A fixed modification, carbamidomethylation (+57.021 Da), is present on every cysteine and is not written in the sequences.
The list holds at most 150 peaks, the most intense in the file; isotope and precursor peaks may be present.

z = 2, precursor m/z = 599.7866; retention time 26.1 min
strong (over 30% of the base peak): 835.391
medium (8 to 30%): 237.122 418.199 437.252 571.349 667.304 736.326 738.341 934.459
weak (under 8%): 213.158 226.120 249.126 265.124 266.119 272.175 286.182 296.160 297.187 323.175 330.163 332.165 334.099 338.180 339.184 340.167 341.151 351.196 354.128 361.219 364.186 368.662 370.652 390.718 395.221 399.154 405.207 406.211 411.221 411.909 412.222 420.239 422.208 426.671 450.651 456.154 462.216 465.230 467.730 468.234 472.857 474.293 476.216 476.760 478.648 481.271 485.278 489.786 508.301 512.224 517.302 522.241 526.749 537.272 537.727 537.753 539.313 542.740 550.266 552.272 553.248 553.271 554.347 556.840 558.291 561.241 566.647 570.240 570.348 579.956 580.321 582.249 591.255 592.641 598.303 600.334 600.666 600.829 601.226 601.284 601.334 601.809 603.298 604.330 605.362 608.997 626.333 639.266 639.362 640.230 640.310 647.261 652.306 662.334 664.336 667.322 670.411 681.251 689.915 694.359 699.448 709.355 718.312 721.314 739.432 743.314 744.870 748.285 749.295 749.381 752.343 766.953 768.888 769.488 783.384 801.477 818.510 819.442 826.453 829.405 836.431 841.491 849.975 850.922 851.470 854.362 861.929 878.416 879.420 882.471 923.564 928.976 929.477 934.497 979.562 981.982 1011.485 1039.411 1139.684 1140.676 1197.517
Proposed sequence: TYVPADDYRV (prob. 99%)
Calculated mass: 1197.5666 Da; Error: -6.6 ppm; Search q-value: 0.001; Source protein: Pyruvate dehydrogenase E1 component (aceE, P0AFG9); Residues: 814-823; Measured neutral mass: 1197.559 Da; Peptide ends: one end was not made by the enzyme; Residues the ladder does not order: T1-Y2, Y8-V10
Peak labels:
y7: 835.391
y6: 738.341
a2: 237.122
y3: 437.252
y8: 934.459
y7 2+: 418.199
y5: 667.304
internal PADDYR: 718.312
y4: 552.272
y8 2+ isotope: 468.234
b3: 364.186
y8 2+: 467.730
y6-NH3: 721.314

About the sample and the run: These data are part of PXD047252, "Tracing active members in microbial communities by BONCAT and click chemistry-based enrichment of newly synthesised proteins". The study's record names Saccharomyces cerevisiae and Escherichia coli str. K-12 substr. W3110. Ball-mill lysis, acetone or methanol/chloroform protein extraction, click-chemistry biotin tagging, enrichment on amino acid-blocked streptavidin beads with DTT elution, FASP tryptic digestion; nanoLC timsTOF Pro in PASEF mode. Sample conditions: extract: newly synthesised protein eluate (amino acid-blocked streptavidin beads). Protease: trypsin. Acquisition instrument: Bruker Daltonics timsTOF series.